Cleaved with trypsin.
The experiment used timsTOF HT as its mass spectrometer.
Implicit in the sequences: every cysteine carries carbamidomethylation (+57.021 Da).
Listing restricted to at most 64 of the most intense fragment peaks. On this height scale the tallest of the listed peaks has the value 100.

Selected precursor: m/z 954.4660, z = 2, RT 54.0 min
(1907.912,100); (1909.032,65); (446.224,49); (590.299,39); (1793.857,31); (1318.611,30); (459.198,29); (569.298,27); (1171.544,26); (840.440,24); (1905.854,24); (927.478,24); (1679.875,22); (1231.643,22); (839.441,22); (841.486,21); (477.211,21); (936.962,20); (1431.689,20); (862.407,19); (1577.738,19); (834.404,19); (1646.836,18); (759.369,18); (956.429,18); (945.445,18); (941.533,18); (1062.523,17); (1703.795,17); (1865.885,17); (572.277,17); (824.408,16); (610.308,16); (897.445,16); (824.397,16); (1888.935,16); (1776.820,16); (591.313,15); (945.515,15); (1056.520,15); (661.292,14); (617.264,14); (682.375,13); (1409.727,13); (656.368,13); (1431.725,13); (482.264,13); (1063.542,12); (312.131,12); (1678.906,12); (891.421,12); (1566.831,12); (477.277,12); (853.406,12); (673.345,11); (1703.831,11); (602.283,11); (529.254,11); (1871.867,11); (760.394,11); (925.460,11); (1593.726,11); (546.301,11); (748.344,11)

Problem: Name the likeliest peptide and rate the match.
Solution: NNTFIFDESSALSTFSK
ID confidence: 99%
Alternatives: none close

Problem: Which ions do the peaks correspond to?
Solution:
312.131	b3-H2O
459.198	b4-H2O
477.211	b4
482.264	y4
569.298	y5
572.277	b5-H2O
590.299	b5
682.375	y6
840.440	y8
897.445	y16 2+
927.478	y9
945.445	precursor-H2O 2+
1056.520	y10
1171.544	y11
1318.611	y12
1431.689	y13
1776.820	y16-NH3
1793.857	y16
1907.912	precursor

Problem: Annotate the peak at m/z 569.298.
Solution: Ion: y5. m/z: 569.298. Corresponds to the last 5 residues (STFSK), charge 1+.

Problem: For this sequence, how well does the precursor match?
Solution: The theoretical value, m/z 954.4547, yields a relative error of +11.8 ppm.

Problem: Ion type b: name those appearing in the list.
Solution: b4 and b5.

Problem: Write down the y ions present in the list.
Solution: y4, y5, y6, y8, y9, y10, y11, y12, y13 and y16.